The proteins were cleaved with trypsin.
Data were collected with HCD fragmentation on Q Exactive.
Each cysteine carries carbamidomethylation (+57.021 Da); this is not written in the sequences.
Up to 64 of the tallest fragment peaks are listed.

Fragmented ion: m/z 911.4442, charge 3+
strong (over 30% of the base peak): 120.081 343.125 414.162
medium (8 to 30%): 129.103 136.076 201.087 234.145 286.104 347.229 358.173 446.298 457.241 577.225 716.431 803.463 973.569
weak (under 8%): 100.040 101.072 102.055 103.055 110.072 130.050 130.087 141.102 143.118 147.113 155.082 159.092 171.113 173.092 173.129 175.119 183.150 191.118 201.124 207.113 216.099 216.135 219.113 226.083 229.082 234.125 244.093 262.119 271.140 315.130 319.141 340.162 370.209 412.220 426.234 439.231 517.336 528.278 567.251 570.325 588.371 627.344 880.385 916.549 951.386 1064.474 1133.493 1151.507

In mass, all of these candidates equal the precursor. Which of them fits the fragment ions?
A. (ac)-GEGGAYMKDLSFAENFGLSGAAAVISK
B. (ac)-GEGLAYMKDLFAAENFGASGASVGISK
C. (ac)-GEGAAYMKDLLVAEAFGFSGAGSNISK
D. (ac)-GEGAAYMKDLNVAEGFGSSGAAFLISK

A ((ac)-GEGGAYMKDLSFAENFGLSGAAAVISK). Compare the matched b and y ions: 20 for A, 6 for B, 6 for C and 6 for D.

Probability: 99%
Matched peaks: 147.113 (y1+); 234.145 (y2+); 347.229 (y3+); 446.298 (y4+); 517.336 (y5+); 588.371 (y6+); 716.431 (y8+); 803.463 (y9+); 916.549 (y10+); 973.569 (y11+); 100.040 (b1+); 229.082 (b2+); 286.104 (b3+); 343.125 (b4+); 414.162 (b5+); 577.225 (b6+); 951.386 (b9+); 1064.474 (b10+); 1151.507 (b11+); 880.385 (b16++); 129.103 (y1-H2O+); 130.087 (y1-NH3+); 216.135 (y2-H2O+); 1133.493 (b11-H2O+); 567.251 (b11-H2O++); 201.087 (a2+); 315.130 (a4+); 143.118 (internal-GL-CO); 171.113 (internal-GL); 173.129 (internal-LS-CO); 191.118 (internal-FA-CO); 201.124 (internal-LS); 216.099 (internal-SGA); 219.113 (internal-FA); 226.083 (internal-EN-H2O); 234.125 (internal-NF-CO); 244.093 (internal-EN); 262.119 (internal-NF); 271.140 (internal-GAAA); 319.141 (internal-NFG); 102.055 (immonium E); 120.081 (immonium F); 136.076 (immonium Y)